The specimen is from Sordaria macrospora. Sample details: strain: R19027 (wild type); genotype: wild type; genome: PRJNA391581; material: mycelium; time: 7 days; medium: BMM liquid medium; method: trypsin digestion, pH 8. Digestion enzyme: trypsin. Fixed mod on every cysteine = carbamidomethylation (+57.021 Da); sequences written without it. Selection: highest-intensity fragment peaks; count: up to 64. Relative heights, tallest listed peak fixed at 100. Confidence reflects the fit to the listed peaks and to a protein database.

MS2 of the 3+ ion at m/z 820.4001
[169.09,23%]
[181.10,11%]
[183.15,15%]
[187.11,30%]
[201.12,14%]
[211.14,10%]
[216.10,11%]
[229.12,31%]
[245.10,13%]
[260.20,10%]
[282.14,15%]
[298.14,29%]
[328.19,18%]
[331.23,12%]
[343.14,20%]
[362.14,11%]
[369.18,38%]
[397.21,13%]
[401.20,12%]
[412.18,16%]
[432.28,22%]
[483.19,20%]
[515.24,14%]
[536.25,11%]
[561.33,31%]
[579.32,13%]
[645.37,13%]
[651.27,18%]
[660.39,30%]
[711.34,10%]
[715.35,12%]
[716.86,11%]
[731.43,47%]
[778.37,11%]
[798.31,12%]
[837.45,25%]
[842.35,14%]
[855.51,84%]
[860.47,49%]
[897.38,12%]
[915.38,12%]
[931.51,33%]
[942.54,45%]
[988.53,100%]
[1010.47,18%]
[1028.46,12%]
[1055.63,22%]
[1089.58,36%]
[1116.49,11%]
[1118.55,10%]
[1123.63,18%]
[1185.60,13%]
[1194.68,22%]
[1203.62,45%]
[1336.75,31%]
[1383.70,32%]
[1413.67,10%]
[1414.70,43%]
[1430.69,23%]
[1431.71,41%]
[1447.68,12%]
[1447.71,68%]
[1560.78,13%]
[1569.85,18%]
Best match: SVFGYDM[+15.9949]VLPMNTGAEAVETAIK
Estimated probability: 99%
Chemical formula: C108H171N25O36S2 | Cleavages seen: 13 of 22 | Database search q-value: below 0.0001 | Taxon: Sordaria macrospora | Order taken from the database: S1-V2, F3-L9, P10-M11, I22-K23
Interpreted peaks: 988.53 -> y10; 860.47 -> y8; 731.43 -> y7; 1203.62 -> y12; 1414.70 -> y14-NH3; 1431.71 -> y14; 1089.58 -> y11; 931.51 -> y9; 229.12 -> int VE; 561.33 -> y5; 660.39 -> y6; 187.11 -> b2; 432.28 -> y4; 343.14 -> int PMN; 483.19 -> int FGYD; 1010.47 -> b9-H2O; 651.27 -> b6-H2O; 183.15 -> int LP-CO; 201.12 -> int VE-CO; 798.31 -> b7-H2O; 897.38 -> b8-H2O; 331.23 -> y3; 536.25 -> b5-H2O; 216.10 -> int NT; 362.14 -> int DM[+15.9949]V; 260.20 -> y2; 211.14 -> int LP